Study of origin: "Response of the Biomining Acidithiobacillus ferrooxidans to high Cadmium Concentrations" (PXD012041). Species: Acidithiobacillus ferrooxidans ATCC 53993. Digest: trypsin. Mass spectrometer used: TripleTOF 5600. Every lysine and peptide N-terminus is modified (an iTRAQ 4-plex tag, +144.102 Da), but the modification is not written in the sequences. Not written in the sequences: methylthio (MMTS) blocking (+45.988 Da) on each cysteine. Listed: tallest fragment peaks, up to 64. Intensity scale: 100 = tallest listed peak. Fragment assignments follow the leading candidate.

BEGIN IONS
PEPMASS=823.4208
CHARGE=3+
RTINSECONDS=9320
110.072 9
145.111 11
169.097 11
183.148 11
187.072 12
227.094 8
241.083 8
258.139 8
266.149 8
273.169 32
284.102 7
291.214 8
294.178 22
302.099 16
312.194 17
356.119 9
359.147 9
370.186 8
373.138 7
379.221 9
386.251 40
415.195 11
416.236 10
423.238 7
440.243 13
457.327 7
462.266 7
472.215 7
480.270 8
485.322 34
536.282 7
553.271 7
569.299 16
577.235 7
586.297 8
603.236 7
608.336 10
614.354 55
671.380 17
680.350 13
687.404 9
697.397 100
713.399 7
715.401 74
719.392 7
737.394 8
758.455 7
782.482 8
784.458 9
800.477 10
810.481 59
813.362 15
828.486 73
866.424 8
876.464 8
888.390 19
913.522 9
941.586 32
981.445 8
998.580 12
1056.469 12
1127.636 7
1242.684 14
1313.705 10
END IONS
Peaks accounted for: int(PA) = 169.097, int(GE) = 187.072, int(PAP) = 266.149, b1 = 273.169, y3-H2O = 302.099, b2 = 386.251, a3 = 457.327, b3 = 485.322, int(PAPLTQ) = 608.336, b4 = 614.354, b5-H2O = 697.397, b5 = 715.401, b6-H2O = 810.481, b6 = 828.486, y8 = 888.390, b7 = 941.586, b8 = 998.580, y10 = 1056.469, b9 = 1127.636, b10 = 1242.684, b11 = 1313.705
Peptide: QIVETLLGEDAVPAPLTQEEDG
Reliability: 99%
Modified residues: only the fixed ones
Formula: C104[13C]3H174N25[15N]O40
Monoisotopic mass: 2467.2452 Da
Precursor error: -1.9 ppm
Share of listed intensity explained: 61%
Bond coverage: 13 of 21
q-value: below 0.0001
From protein: Exodeoxyribonuclease 7 small subunit (xseB, A0A2W1KBR4)
Position in protein: 61-82
Organism: Acidithiobacillus ferrooxidans
Neutral mass: 2467.241 Da